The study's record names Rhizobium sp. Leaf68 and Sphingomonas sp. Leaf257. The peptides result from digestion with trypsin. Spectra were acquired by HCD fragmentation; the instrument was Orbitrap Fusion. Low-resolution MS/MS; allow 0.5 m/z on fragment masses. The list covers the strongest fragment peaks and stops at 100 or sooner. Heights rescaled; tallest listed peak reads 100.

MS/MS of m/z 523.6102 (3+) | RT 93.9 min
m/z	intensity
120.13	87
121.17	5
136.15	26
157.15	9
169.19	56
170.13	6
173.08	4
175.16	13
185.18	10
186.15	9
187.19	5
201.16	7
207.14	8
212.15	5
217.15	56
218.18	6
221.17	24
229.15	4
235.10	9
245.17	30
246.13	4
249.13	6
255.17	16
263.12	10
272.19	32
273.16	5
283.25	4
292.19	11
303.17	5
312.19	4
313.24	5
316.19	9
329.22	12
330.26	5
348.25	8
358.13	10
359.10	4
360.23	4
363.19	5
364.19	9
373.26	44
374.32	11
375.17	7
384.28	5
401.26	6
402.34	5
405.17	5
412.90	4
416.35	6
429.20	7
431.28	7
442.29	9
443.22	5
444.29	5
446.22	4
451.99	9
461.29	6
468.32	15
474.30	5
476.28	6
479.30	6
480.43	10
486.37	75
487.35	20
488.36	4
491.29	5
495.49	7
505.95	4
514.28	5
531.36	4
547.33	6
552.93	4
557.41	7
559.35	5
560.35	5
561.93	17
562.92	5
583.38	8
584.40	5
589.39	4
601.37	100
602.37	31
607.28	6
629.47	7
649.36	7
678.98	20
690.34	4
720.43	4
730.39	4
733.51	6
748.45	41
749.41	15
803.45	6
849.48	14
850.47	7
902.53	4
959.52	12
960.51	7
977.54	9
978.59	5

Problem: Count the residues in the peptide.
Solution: Number of residues: 14.

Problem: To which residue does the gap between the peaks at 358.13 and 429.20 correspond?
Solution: The interval measures 71.07 and matches alanine (A), residue mass 71.04.

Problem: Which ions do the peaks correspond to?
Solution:
mz,ion
601.37,y5
120.13,Imm-F
486.37,y4
217.15,a2
373.26,y3
748.45,y6
272.19,y2
602.37,y5 M+1
245.17,b2
136.15,Imm-Y
487.35,y4 M+1
561.93,y10-H2O 2+
255.17,y2-NH3
749.41,y6 M+1
468.32,y4-H2O
849.48,y7
175.16,y1
959.52,y9-H2O
374.32,y3 M+1
358.13,b3
480.43,y9-H2O 2+
451.99,y8-H2O 2+
157.15,y1-H2O
977.54,y9
583.38,y5-H2O
429.20,b4
850.47,y7 M+1
803.45,b8-H2O
978.59,y9 M+1
720.43,b7
730.39,y6-H2O

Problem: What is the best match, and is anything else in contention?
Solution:
#1 LMLAYGATFDLTPR 99%

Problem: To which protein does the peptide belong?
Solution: Cysteine synthase (NS258_07895, A0A147J9D9, Sphingomonas sanguinis), residues 102 to 115; the same sequence is also encoded elsewhere (other genes: 4).